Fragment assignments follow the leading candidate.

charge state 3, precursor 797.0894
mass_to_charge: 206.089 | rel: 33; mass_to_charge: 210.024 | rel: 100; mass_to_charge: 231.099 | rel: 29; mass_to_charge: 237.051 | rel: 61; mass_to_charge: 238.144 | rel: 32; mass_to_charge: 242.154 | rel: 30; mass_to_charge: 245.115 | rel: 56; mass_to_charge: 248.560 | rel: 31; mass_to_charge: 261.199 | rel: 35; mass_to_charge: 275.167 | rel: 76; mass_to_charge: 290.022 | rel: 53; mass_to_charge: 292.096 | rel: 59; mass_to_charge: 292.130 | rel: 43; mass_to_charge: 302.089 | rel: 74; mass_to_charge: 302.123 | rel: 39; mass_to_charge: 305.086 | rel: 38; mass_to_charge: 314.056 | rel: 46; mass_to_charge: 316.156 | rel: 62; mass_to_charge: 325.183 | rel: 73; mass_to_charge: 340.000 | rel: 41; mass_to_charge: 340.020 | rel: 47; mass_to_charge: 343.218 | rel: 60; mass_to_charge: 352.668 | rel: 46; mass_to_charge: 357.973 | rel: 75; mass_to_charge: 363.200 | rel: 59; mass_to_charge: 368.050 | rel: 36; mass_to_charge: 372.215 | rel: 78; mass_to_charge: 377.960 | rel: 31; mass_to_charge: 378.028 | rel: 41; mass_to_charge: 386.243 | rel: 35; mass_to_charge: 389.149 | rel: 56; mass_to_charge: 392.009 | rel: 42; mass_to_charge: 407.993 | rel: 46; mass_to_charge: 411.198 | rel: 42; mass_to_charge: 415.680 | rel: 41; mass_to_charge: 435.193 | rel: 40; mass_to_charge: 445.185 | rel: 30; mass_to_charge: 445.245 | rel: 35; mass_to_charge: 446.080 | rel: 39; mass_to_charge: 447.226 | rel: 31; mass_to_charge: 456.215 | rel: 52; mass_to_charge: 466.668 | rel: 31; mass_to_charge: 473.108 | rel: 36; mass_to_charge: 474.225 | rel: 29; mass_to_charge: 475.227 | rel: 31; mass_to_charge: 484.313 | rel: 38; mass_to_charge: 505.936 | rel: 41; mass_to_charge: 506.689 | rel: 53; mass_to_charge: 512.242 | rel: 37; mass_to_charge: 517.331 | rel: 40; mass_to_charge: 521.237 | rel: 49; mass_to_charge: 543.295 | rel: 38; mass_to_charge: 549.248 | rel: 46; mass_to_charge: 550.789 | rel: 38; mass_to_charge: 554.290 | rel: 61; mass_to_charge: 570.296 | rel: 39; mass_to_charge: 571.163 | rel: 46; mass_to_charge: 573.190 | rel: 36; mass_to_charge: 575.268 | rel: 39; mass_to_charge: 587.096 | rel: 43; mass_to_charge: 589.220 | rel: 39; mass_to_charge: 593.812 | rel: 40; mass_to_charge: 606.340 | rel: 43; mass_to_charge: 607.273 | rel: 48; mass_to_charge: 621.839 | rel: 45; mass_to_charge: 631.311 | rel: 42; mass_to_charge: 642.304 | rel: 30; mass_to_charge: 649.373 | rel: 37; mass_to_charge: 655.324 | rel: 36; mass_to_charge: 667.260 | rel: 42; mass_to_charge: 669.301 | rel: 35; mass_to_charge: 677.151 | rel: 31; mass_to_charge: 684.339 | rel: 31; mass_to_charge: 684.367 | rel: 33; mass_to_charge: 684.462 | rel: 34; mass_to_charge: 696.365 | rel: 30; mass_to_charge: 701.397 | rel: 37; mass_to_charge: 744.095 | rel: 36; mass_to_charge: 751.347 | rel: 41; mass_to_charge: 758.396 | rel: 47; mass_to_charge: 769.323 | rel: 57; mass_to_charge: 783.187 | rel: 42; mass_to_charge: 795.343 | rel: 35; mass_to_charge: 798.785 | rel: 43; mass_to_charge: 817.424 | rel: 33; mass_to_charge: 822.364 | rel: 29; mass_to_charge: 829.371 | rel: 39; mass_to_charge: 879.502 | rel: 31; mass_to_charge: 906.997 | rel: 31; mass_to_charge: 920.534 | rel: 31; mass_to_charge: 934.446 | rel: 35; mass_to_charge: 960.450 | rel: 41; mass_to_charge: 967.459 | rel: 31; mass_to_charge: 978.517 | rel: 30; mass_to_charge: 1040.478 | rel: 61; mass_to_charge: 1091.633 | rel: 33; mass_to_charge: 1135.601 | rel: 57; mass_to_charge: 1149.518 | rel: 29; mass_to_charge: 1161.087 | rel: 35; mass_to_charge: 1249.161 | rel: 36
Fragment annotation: 275.167 (y_2 +QK), 238.144 (y_4^2 +SL), 879.502 (y_8), 1135.601 (y_10 +QQ), 242.154 (b_2 +LQ), 701.397 (b_6), 978.517 (b_8 +YN), 684.367 (b_6-17)
Proposed sequence: LQLQFAYNLYQQGFLSSLQK (confidence 90%)
Chemical formula: C112H169N27O31 | Theoretical neutral mass: 2388.2478 Da | Precursor mass error: -0.6 ppm | Explained intensity: 8% | Bond coverage: 7 of 19 | Species: Saccharomyces cerevisiae | Order not shown by the fragments: L1-Q2, L3-A6, Y7-N8, L9-Y10, G13-S16, S17-L18, Q19-K20

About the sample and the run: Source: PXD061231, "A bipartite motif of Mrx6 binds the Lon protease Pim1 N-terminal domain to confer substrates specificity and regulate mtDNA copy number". Species: Saccharomyces cerevisiae. Sample details: material: mitochondria. Digestion enzyme: trypsin. Acquisition instrument: impact II. The software merged each recognised isotope cluster into one peak at charge 1.